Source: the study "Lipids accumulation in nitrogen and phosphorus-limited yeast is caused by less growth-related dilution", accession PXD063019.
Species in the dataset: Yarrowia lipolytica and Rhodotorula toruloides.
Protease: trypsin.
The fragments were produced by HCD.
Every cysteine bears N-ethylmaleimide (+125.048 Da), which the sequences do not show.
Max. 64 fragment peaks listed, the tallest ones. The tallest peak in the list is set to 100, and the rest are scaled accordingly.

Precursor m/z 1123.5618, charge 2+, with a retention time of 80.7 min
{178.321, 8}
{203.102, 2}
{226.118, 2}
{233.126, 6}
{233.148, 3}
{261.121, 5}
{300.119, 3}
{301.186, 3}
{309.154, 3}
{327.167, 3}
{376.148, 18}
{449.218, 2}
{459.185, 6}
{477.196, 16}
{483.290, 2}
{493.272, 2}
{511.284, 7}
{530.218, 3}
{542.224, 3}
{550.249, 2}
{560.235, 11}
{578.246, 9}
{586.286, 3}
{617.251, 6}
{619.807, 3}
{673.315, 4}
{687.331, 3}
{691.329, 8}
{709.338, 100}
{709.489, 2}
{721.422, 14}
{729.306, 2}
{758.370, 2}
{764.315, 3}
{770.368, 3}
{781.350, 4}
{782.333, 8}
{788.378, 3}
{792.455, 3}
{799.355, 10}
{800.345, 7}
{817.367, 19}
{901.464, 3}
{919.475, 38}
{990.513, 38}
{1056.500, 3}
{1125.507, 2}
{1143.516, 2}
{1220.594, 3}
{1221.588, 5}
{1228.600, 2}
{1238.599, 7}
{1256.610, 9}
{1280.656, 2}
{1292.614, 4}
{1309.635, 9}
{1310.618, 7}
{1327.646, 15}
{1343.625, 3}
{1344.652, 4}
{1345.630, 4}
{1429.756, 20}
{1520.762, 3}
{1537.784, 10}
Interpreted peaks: y6 = 709.338, y8 = 919.475, y9 = 990.513, y13 = 1429.756, b8 = 817.367, int. PYD = 376.148, int. PYDT = 477.196, b13 = 1327.646, b8-H2O = 799.355, b15 = 1537.784, b12 = 1256.610, int. PYDTT = 578.246, b13-H2O = 1309.635, y6-H2O = 691.329, int. PQTLA = 511.284, b13-NH3 = 1310.618, b12-H2O = 1238.599, b8-NH3 = 800.345, int. TENN = 459.185, int. PY-CO = 233.126, int. PY = 261.121, y8-H2O = 901.464, int. PQT-H2O = 309.154, int. PIPYDT = 687.331, y2 = 233.148, int. PIPYD = 586.286, b15-NH3 = 1520.762, int. PQT = 327.167, int. PQ = 226.118, b11 = 1143.516, int. TT = 203.102, b7-NH3 = 729.306, b11-H2O = 1125.507, y4 = 449.218
Peptide: TVSTENNAPQTLAPIPYDTTI (probable, 90%)
Mods: none | Molecular formula: C98H156N24O36 | Calculated monoisotopic mass: 2245.1114 Da | Precursor mass error: -1.1 ppm | Backbone bonds with an ion: 7 of 20 | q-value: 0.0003 | Order not shown by the fragments: T1-A8, P9-T11, P14-I15, P16-Y17, D18-T19, T20-I21